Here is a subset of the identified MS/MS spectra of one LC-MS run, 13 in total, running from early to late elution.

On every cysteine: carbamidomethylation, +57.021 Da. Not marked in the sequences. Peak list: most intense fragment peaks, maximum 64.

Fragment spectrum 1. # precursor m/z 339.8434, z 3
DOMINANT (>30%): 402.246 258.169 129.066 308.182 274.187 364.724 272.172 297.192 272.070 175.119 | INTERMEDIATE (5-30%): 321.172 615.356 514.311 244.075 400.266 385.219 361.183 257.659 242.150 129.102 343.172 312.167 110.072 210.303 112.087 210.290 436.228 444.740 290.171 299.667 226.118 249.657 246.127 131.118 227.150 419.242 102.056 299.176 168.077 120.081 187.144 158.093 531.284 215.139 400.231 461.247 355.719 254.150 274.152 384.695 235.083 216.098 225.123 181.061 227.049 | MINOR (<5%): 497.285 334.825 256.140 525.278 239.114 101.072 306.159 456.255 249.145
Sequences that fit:
- ECLTNKPR: 99%
Calculated monoisotopic mass: 1016.5073 Da
Share of listed intensity explained: 35%
Species: Homo sapiens
Matched peaks: 175.119 (y1), 272.172 (y2), 400.266 (y3), 514.311 (y4), 257.659 (y4 2+), 615.356 (y5), 308.182 (y5 2+), 364.724 (y6 2+), 444.740 (y7 2+), 158.093 (y1-NH3), 497.285 (y4-NH3), 249.145 (y4-NH3 2+), 299.176 (y5-H2O 2+), 299.667 (y5-NH3 2+), 355.719 (y6-H2O 2+), 436.228 (y7-NH3 2+), 272.070 (b2-H2O), 102.056 (a1), 112.087 (immonium R-NH3)

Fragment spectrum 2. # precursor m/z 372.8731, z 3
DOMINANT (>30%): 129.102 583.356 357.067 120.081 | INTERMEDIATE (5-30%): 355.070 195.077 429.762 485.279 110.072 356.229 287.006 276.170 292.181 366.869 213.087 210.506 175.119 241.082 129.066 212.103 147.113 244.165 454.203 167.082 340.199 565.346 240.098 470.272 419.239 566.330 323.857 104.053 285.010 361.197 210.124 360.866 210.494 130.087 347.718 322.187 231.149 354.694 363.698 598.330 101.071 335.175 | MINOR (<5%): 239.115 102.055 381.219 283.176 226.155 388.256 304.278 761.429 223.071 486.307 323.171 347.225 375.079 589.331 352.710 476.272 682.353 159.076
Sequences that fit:
- EEFKPNKPK: 99%
Calculated monoisotopic mass: 1115.5975 Da
Share of listed intensity explained: 49%
Species: Homo sapiens
Matched peaks: 147.113 (y1), 244.165 (y2), 486.307 (y4), 583.356 (y5), 292.181 (y5 2+), 356.229 (y6 2+), 429.762 (y7 2+), 129.102 (y1-H2O), 130.087 (y1-NH3), 226.155 (y2-H2O), 566.330 (y5-NH3), 347.718 (y6-NH3 2+), 485.279 (y8-H2O 2+), 241.082 (b2-H2O), 102.055 (a1), 366.869 (p-H2O 3+), 340.199 (int KPN), 120.081 (immonium F)

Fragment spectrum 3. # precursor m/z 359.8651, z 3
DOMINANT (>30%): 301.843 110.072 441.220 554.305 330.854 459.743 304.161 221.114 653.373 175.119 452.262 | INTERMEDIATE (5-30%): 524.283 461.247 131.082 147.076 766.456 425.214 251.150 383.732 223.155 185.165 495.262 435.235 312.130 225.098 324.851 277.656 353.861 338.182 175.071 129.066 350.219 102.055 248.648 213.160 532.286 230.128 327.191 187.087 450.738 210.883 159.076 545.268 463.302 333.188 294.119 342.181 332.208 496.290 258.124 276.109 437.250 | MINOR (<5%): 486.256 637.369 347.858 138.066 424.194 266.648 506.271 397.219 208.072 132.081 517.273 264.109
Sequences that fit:
- SSHLVIHER: 99%
Calculated monoisotopic mass: 1076.5727 Da
Share of listed intensity explained: 75%
Species: Homo sapiens
Matched peaks: 175.119 (y1), 304.161 (y2), 441.220 (y3), 221.114 (y3 2+), 554.305 (y4), 277.656 (y4 2+), 653.373 (y5), 327.191 (y5 2+), 766.456 (y6), 383.732 (y6 2+), 452.262 (y7 2+), 301.843 (y7 3+), 330.854 (y8 3+), 175.071 (b2), 312.130 (b3), 425.214 (b4), 524.283 (b5), 637.369 (b6), 424.194 (y3-NH3), 294.119 (b3-H2O), 506.271 (b5-H2O), 147.076 (a2), 397.219 (a4), 496.290 (a5), 353.861 (p-H2O 3+), 185.165 (int LV-CO), 213.160 (int LV), 223.155 (int HL-CO), 225.098 (int SH), 251.150 (int HL), 338.182 (int SHL), 350.219 (int HLV), 437.250 (int SHLV), 463.302 (int HLVI), 102.055 (immonium E), 110.072 (immonium H)

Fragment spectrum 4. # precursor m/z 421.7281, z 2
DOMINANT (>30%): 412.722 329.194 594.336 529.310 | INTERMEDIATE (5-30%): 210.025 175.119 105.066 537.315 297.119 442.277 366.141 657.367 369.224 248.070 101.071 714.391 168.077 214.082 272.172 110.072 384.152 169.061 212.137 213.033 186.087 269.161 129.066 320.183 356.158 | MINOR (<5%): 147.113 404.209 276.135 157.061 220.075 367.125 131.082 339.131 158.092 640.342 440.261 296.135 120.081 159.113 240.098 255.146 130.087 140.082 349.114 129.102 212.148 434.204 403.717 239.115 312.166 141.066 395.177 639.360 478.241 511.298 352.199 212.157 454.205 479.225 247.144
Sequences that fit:
- QGQSLGPR: 99%
Calculated monoisotopic mass: 841.4406 Da
Share of listed intensity explained: 55%
Species: Homo sapiens
Matched peaks: 175.119 (y1), 272.172 (y2), 329.194 (y3), 442.277 (y4), 529.310 (y5), 657.367 (y6), 714.391 (y7), 186.087 (b2), 255.146 (y2-NH3), 312.166 (y3-NH3), 511.298 (y5-H2O), 639.360 (y6-H2O), 640.342 (y6-NH3), 320.183 (y6-H2O 2+), 168.077 (b2-H2O), 169.061 (b2-NH3), 296.135 (b3-H2O), 297.119 (b3-NH3), 384.152 (b4-NH3), 101.071 (a1), 158.092 (a2), 412.722 (p-H2O 2+)

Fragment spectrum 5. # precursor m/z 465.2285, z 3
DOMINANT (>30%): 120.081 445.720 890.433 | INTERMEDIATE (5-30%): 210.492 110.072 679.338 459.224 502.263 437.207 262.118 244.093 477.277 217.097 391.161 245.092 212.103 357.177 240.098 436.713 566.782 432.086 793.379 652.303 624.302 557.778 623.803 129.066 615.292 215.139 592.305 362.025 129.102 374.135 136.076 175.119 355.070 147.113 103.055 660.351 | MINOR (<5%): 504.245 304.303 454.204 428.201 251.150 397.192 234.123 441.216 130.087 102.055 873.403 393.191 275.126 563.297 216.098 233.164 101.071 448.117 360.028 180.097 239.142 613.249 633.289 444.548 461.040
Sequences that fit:
- FNELPNSDSSRK: 99%
Calculated monoisotopic mass: 1392.6634 Da
Share of listed intensity explained: 72%
Species: Homo sapiens
Matched peaks: 147.113 (y1), 477.277 (y4), 239.142 (y4 2+), 592.305 (y5), 679.338 (y6), 793.379 (y7), 397.192 (y7 2+), 890.433 (y8), 445.720 (y8 2+), 502.263 (y9 2+), 566.782 (y10 2+), 623.803 (y11 2+), 262.118 (b2), 391.161 (b3), 504.245 (b4), 129.102 (y1-H2O), 130.087 (y1-NH3), 873.403 (y8-NH3), 436.713 (y8-H2O 2+), 437.207 (y8-NH3 2+), 557.778 (y10-H2O 2+), 245.092 (b2-NH3), 374.135 (b3-NH3), 234.123 (a2), 459.224 (p-H2O 3+), 212.103 (int PN), 216.098 (int NE-CO), 244.093 (int NE), 357.177 (int NEL), 102.055 (immonium E), 120.081 (immonium F), 624.302 (y11 2+ M+1)

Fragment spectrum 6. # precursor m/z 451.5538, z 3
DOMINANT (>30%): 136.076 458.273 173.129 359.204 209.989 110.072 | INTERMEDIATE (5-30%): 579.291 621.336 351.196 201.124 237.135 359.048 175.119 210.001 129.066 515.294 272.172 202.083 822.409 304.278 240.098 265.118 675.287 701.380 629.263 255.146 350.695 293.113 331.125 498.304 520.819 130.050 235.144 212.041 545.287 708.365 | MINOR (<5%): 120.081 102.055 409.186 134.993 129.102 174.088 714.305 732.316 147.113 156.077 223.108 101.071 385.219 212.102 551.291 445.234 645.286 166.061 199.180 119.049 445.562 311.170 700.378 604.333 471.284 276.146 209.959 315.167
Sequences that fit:
- SLNSENSYVSPR: 99%
Calculated monoisotopic mass: 1351.6368 Da
Share of listed intensity explained: 53%
Species: Homo sapiens
Matched peaks: 175.119 (y1), 272.172 (y2), 359.204 (y3), 458.273 (y4), 621.336 (y5), 311.170 (y5 2+), 708.365 (y6), 822.409 (y7), 201.124 (b2), 315.167 (b3), 645.286 (b6), 732.316 (b7), 255.146 (y2-NH3), 714.305 (b7-H2O), 173.129 (a2), 174.088 (int NS-CO), 202.083 (int NS), 331.125 (int NSE), 102.055 (immonium E), 136.076 (immonium Y)

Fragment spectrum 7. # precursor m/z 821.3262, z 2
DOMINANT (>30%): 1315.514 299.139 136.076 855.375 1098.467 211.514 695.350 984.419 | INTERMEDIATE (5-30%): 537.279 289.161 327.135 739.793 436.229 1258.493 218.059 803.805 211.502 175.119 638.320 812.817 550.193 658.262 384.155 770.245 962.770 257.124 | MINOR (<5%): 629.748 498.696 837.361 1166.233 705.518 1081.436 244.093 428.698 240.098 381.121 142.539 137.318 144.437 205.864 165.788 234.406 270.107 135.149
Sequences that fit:
- YYGCNECGTTFNR: 99%
Calculated monoisotopic mass: 1640.6348 Da
Share of listed intensity explained: 83%
Species: Homo sapiens
Matched peaks: 175.119 (y1), 289.161 (y2), 436.229 (y3), 537.279 (y4), 638.320 (y5), 695.350 (y6), 855.375 (y7), 984.419 (y8), 1098.467 (y9), 1258.493 (y10), 629.748 (y10 2+), 1315.514 (y11), 658.262 (y11 2+), 739.793 (y12 2+), 327.135 (b2), 384.155 (b3), 837.361 (y7-H2O), 1081.436 (y9-NH3), 770.245 (b6-NH3), 299.139 (a2), 812.817 (p-NH3 2+), 218.059 (int GC), 244.093 (int NE), 381.121 (int YGC), 136.076 (immonium Y)

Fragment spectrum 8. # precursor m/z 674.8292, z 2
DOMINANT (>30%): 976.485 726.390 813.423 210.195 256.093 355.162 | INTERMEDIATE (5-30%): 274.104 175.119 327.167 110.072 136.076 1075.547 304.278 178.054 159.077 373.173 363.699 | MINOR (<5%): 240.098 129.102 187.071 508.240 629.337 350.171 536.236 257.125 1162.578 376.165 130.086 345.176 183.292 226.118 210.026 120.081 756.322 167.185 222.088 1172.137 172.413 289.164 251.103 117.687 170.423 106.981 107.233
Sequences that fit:
- N(deam)ASVYSPSGPVNR: 99%
Calculated monoisotopic mass: 1347.6419 Da
Share of listed intensity explained: 75%
Species: Homo sapiens
Matched peaks: 175.119 (y1), 289.164 (y2), 629.337 (y6), 726.390 (y7), 363.699 (y7 2+), 813.423 (y8), 976.485 (y9), 1075.547 (y10), 1162.578 (y11), 187.071 (b2), 274.104 (b3), 373.173 (b4), 536.236 (b5), 256.093 (b3-H2O), 355.162 (b4-H2O), 159.077 (a2), 345.176 (a4), 508.240 (a5), 251.103 (int YS), 350.171 (int SVY), 136.076 (immonium Y)

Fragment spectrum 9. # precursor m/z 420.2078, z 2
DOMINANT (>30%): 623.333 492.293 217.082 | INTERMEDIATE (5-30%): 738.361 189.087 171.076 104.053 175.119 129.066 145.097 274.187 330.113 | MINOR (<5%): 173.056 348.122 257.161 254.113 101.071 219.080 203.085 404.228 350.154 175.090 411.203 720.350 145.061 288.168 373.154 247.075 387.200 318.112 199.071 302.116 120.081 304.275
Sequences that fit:
- TDMAFVR: 99%
Calculated monoisotopic mass: 838.4007 Da
Share of listed intensity explained: 84%
Species: Homo sapiens
Matched peaks: 175.119 (y1), 274.187 (y2), 492.293 (y4), 623.333 (y5), 738.361 (y6), 217.082 (b2), 348.122 (b3), 257.161 (y2-NH3), 404.228 (y3-NH3), 720.350 (y6-H2O), 199.071 (b2-H2O), 330.113 (b3-H2O), 189.087 (a2), 411.203 (p-H2O 2+), 175.090 (int MA-CO), 203.085 (int MA), 219.080 (int DM-CO), 247.075 (int DM), 318.112 (int DMA), 350.154 (int MAF), 104.053 (immonium M), 120.081 (immonium F)

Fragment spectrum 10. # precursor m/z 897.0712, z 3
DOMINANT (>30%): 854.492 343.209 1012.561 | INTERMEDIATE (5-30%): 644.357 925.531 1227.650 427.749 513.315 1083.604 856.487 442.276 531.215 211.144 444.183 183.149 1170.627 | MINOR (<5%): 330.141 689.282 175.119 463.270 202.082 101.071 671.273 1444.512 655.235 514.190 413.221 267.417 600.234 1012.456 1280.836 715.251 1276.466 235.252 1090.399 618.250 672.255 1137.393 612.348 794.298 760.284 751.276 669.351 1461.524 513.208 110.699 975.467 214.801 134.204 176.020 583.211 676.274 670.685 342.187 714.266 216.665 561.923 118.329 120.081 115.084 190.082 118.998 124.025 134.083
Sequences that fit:
- SNQNSSAGDNDADGQGSASAPLMAVPAR as its M+1 isotope: 90%
Calculated monoisotopic mass: 2687.1841 Da
Share of listed intensity explained: 83%
Species: Homo sapiens
Matched peaks: 175.119 (y1), 343.209 (y3), 442.276 (y4), 513.315 (y5), 644.357 (y6), 854.492 (y8), 427.749 (y8 2+), 925.531 (y9), 463.270 (y9 2+), 1012.561 (y10), 1083.604 (y11), 1170.627 (y12), 1227.650 (y13), 202.082 (b2), 330.141 (b3), 444.183 (b4), 531.215 (b5), 618.250 (b6), 689.282 (b7), 1090.399 (b11), 1276.466 (b13), 669.351 (y14-H2O 2+), 513.208 (b5-H2O), 514.190 (b5-NH3), 600.234 (b6-H2O), 671.273 (b7-H2O), 672.255 (b7-NH3), 1444.512 (b15-NH3), 183.149 (int PL-CO), 211.144 (int PL), 342.187 (int PLM), 413.221 (int APLM), 101.071 (immonium Q)

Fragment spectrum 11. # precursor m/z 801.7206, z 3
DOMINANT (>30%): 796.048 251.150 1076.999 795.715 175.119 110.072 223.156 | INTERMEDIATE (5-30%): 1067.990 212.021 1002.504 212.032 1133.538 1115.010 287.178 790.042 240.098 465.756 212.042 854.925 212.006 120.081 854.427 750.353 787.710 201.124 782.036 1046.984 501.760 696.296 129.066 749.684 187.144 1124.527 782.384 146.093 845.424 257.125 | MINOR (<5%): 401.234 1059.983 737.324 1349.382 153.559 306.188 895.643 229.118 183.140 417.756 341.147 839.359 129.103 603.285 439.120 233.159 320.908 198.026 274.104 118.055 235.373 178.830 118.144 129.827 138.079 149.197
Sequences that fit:
- HLSNEDMFREVDEIDEIRR: 90%
Calculated monoisotopic mass: 2402.1285 Da
Share of listed intensity explained: 64%
Species: Homo sapiens
Matched peaks: 175.119 (y1), 287.178 (y4 2+), 401.234 (y6 2+), 465.756 (y7 2+), 854.427 (y13 2+), 1076.999 (y17 2+), 1133.538 (y18 2+), 251.150 (b2), 696.296 (b6), 737.324 (b12 2+), 1115.010 (b18 2+), 845.424 (y13-H2O 2+), 1067.990 (y17-H2O 2+), 1124.527 (y18-H2O 2+), 223.156 (a2), 795.715 (p-H2O 3+), 796.048 (p-NH3 3+), 201.124 (int LS), 229.118 (int EV), 110.072 (immonium H), 120.081 (immonium F), 854.925 (y13 2+ M+1)

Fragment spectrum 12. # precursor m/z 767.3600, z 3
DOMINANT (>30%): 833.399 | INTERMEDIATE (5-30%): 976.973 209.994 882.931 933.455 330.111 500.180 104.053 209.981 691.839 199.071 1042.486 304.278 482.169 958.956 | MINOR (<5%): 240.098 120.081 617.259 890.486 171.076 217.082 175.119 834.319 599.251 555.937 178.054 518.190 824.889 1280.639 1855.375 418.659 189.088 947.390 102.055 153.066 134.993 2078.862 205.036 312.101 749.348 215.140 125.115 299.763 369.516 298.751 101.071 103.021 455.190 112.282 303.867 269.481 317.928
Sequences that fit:
- ESMSTVPADFETDESVLMRR: 90%
Calculated monoisotopic mass: 2299.0460 Da
Share of listed intensity explained: 67%
Species: Homo sapiens
Matched peaks: 175.119 (y1), 890.486 (y7), 691.839 (y11 2+), 749.348 (y12 2+), 833.399 (y14 2+), 882.931 (y15 2+), 933.455 (y16 2+), 976.973 (y17 2+), 1042.486 (y18 2+), 217.082 (b2), 824.889 (y14-NH3 2+), 199.071 (b2-H2O), 330.111 (b3-H2O), 518.190 (b5-H2O), 617.259 (b6-H2O), 102.055 (a1), 189.088 (a2), 104.053 (immonium M), 120.081 (immonium F)

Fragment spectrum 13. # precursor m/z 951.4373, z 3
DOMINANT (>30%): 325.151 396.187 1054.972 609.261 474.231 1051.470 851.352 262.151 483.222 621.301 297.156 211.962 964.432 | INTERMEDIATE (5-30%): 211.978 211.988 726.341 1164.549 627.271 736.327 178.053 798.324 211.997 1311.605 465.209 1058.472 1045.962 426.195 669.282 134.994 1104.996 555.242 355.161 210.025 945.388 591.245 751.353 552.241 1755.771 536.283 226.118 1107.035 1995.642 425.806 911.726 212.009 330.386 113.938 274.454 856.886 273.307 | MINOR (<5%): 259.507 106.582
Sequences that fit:
- AN(deam)GVASSGVPQEAENEFLSLDDFPDSR: 90%
Calculated monoisotopic mass: 2851.2784 Da
Share of listed intensity explained: 66%
Species: Homo sapiens
Matched peaks: 262.151 (y2), 474.231 (y4), 621.301 (y5), 736.327 (y6), 851.352 (y7), 964.432 (y8), 1051.470 (y9), 1164.549 (y10), 1311.605 (y11), 1054.972 (y18 2+), 1045.962 (y18-H2O 2+), 325.151 (b4-H2O), 396.187 (b5-H2O), 483.222 (b6-H2O), 627.271 (b8-H2O), 726.341 (b9-H2O), 226.118 (int PQ), 355.161 (int PQE), 426.195 (int PQEA), 555.242 (int PQEAE), 669.282 (int PQEAEN)

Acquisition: The biological source of the sample is Homo sapiens. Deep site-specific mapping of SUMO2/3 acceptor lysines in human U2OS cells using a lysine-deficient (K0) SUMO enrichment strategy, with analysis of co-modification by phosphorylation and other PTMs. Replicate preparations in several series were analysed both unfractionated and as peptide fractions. Conditions of this sample: strain: U2OS; material: cells; method: Q Exactive HF; fraction: F2. Digestion: trypsin. Fragmentation = HCD.